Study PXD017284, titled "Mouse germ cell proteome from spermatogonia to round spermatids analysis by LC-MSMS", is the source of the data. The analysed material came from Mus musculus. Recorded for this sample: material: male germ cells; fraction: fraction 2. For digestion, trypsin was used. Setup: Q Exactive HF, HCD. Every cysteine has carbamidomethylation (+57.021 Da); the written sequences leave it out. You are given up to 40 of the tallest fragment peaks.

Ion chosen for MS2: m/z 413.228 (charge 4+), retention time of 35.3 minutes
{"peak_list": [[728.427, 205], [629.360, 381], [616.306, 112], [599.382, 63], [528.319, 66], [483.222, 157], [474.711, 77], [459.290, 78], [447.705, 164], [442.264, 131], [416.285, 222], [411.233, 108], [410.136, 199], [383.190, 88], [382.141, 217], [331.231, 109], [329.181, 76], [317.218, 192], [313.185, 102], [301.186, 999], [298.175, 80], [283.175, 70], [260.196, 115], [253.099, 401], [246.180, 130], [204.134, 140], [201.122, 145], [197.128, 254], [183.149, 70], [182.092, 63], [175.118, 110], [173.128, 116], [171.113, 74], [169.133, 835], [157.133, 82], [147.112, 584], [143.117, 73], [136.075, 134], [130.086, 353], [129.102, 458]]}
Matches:
- KEQHQNEALLQAIK	very strong, 99%
Modified residues: none
Elemental formula: C71H120N22O23
Explained intensity: 29%
Cleavages seen: 6 of 13
Taxon: Mus musculus
Measured neutral mass: 1648.883 Da
Peak assignments:
y1-H2O 129.102
y1-NH3 130.086
y1 147.112
y2 260.196
int(LQA) 313.185
y3 331.231
y4-NH3 442.264
b7++ 447.705
y4 459.290
b8-NH3++ 474.711
b8++ 483.222